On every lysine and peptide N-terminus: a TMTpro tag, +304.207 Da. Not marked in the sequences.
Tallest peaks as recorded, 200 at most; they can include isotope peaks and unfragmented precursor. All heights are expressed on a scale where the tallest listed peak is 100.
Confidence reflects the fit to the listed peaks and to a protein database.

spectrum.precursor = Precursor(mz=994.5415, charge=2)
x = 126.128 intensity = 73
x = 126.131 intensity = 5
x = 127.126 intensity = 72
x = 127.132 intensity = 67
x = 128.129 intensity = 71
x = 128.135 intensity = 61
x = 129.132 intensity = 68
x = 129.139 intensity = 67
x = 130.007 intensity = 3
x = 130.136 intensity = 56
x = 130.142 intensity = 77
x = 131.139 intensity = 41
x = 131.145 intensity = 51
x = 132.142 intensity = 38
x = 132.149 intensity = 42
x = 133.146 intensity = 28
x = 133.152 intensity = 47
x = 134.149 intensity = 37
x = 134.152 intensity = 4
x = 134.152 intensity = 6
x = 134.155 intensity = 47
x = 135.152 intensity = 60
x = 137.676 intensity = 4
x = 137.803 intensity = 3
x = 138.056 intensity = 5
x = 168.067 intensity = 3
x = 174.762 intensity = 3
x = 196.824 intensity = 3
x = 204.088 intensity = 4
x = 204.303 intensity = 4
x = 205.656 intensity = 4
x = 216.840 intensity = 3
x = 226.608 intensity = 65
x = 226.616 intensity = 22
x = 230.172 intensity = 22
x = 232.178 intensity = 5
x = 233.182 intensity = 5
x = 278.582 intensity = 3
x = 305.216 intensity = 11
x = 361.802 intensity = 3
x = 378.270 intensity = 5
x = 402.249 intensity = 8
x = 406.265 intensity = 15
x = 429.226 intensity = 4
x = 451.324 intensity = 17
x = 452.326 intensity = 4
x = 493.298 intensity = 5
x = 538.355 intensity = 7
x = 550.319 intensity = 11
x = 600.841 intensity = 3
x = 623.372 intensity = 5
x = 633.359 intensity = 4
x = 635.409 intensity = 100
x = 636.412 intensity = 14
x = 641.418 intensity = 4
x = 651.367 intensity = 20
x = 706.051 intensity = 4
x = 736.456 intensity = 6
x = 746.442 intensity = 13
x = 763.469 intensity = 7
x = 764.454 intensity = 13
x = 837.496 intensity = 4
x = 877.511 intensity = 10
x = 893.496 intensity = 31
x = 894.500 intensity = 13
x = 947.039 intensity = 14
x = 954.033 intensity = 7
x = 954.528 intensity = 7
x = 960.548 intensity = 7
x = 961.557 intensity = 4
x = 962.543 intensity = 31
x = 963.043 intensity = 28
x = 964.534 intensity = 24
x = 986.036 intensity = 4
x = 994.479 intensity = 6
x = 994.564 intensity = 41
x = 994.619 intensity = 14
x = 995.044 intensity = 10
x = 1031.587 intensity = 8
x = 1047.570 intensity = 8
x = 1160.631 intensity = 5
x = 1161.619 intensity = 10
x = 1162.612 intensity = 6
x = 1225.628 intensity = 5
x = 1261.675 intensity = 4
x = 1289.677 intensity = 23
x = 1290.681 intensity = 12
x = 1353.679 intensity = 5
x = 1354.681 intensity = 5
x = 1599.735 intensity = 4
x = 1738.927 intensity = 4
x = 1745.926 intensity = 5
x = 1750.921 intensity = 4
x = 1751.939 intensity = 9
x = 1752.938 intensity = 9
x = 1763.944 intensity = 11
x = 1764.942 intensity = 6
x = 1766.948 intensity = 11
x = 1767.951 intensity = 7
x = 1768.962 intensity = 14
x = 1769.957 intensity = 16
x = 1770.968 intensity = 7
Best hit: TSGTLEAM[Oxidation]NQPSK 0.99
Modifications: oxidation on M8
Formula: C71[13C]14H144N18[15N]4O29S
Calculated monoisotopic mass: 1987.0541 Da
Error: +7.2 ppm
Share of listed intensity explained: 79%
Bond coverage: 12 of 12
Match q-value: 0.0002
Protein's organism: Mus musculus
Neutral mass: 1987.068 Da
Residues the ladder does not order: none
Matched peaks:
mz,ion
451.324,y1
538.355,y2
635.409,y3
763.469,y4
877.511,y5
406.265,b1
493.298,b2
550.319,b3
651.367,b4
764.454,b5
893.496,b6
964.534,b7
1353.679,b10
960.548,y6-CH4SO
1031.587,y7-CH4SO
1160.631,y8-CH4SO
633.359,b4-H2O
746.442,b5-H2O
1047.570,b8-CH4SO
1161.619,b9-CH4SO
1289.677,b10-CH4SO
378.270,a1
623.372,a4
736.456,a5
962.543,prec-CH4SO 2+
986.036,prec-NH3 2+
305.216,whole tag
126.128,reporter ion
126.131,reporter ion
127.126,reporter ion
127.132,reporter ion
128.129,reporter ion
128.135,reporter ion
129.132,reporter ion
129.139,reporter ion
130.136,reporter ion
130.142,reporter ion
131.139,reporter ion
131.145,reporter ion
132.142,reporter ion
132.149,reporter ion
133.146,reporter ion
133.152,reporter ion
134.149,reporter ion
134.152,reporter ion
134.152,reporter ion
134.155,reporter ion
135.152,reporter ion
452.326,y1 M+1
636.412,y3 M+1
894.500,b6 M+1
961.557,y6-CH4SO M+1
963.043,prec-CH4SO 2+ M+1
1162.612,b9-CH4SO M+1
1290.681,b10-CH4SO M+1
1354.681,b10 M+1

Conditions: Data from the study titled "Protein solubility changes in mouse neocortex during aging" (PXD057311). Derived from Mus musculus. The peptides come from proteins digested with trypsin. Note that the data were acquired on Orbitrap Exploris 480 with HCD fragmentation.